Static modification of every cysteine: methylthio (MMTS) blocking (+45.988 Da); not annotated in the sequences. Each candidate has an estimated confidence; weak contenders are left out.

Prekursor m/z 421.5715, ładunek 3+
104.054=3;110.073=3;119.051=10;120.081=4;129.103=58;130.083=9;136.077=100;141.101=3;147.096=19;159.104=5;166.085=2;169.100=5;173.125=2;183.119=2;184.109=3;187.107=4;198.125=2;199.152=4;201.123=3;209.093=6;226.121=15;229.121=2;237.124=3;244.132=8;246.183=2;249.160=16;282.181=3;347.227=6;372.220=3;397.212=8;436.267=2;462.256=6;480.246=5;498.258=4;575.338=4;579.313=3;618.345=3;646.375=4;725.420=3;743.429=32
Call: YLDKPALDTVK
Confidence: 99%
Elemental formula: C58H95N13O18
Calculated monoisotopic mass: 1261.6918 Da
Mass error: +0.7 ppm
Intensity explained: 65%
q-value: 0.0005
Protein's organism: Solanum tuberosum
What each peak is: 129.103 -> y1-H2O+, 136.077 -> Imm-Y, 201.123 -> int TV, 246.183 -> y2+, 249.160 -> a2+, 282.181 -> int PAL, 347.227 -> y3+, 372.220 -> y7++, 436.267 -> y8++, 462.256 -> y4+, 498.258 -> int PALDT, 575.338 -> y5+, 646.375 -> y6+, 725.420 -> y7-H2O+, 743.429 -> y7+

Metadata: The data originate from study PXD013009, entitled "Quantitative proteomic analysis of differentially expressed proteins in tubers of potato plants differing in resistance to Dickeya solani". The sample was taken from Solanum tuberosum. The study compares tuber proteomes of potato cultivars and diploid Solanum hybrid clones that are highly resistant or susceptible to the soft-rot bacterium Dickeya solani. Tubers were wounded and inoculated with bacteria, mock-inoculated with water, or left intact, and sampled 8 hours later for label-free proteomics. The sample: material: tuber tissue. Protease: trypsin. Data were collected on Q Exactive.